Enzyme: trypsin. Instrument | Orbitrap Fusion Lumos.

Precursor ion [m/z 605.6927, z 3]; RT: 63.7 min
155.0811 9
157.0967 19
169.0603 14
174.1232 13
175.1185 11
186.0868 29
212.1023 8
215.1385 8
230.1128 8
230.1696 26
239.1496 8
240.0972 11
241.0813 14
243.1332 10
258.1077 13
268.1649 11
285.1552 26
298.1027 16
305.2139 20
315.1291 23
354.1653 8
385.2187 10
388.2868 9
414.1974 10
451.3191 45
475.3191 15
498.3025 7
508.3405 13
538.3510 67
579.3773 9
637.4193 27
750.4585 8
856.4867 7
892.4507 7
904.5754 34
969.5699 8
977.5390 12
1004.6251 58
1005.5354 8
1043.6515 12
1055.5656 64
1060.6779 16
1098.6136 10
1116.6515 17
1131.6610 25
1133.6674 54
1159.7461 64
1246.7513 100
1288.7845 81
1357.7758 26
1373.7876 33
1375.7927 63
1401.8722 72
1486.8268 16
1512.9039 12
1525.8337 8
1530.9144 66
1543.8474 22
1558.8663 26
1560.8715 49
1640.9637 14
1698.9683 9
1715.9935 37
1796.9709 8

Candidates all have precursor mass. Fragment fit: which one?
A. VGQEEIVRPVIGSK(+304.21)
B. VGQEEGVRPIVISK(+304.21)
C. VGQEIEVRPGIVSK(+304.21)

VGQEIEVRPGIVSK(+304.21), labeled C.

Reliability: 0.99
Assigned peaks:
1288.7845  y9
1401.8722  y10
538.3510  y2
1530.9144  y11
1159.7461  y8
451.3191  y1
1715.9935  y13
904.5754  y6
637.4193  y3
285.1552  b3
315.1291  int. GQE
305.2139  cleaved tag
157.0967  b2
1060.6779  y7
1640.9637  y12-H2O
1512.9039  y11-H2O
1043.6515  y7-NH3
268.1649  int. PGI
414.1974  b4
385.2187  int. EVR
1698.9683  y13-NH3
498.3025  int. IEVR